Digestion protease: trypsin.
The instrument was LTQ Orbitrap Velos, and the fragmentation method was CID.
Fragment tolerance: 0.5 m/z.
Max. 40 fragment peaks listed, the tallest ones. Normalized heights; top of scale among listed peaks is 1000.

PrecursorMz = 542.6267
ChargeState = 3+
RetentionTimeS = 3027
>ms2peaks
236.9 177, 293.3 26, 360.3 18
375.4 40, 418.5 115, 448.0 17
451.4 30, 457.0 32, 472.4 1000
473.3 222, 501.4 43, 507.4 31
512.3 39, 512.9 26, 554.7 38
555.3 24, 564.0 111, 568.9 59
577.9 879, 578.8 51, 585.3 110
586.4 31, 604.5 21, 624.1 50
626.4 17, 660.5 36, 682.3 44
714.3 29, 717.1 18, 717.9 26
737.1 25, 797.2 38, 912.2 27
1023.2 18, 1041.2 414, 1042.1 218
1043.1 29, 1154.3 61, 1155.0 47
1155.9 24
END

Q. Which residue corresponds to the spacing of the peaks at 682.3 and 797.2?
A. The spacing comes out at 114.9. That corresponds to aspartate (D), residue mass 115.0.

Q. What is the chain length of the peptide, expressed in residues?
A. 11 residues in total.

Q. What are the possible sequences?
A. [iTRAQ8plex]-LTYDDEIPSLR [0.99]

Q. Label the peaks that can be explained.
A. 472.4 = y4, 577.9 = b7(2+), 1041.2 = b6, 473.3 = y4+i, 1042.1 = b6+i, 236.9 = y4(2+), 418.5 = b1, 585.3 = y5, 568.9 = b7-H2O(2+), 682.3 = b3, 501.4 = b2-H2O, 512.3 = b6-H2O(2+), 797.2 = b4, 457.0 = b5(2+), 586.4 = y5+i, 714.3 = y6, 293.3 = y5(2+)

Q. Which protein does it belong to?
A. DIS3 homolog, exosome endoribonuclease and 3'-5' exoribonuclease (Dis3, F7EPZ4, Rattus norvegicus), residues 953 to 963.

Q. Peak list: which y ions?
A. y4, y5 and y6.

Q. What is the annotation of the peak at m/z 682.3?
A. The peak at m/z 682.3 is assigned to b3, which represents the first 3 residues (LTY), charge 1+.

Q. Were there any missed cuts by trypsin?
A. Zero.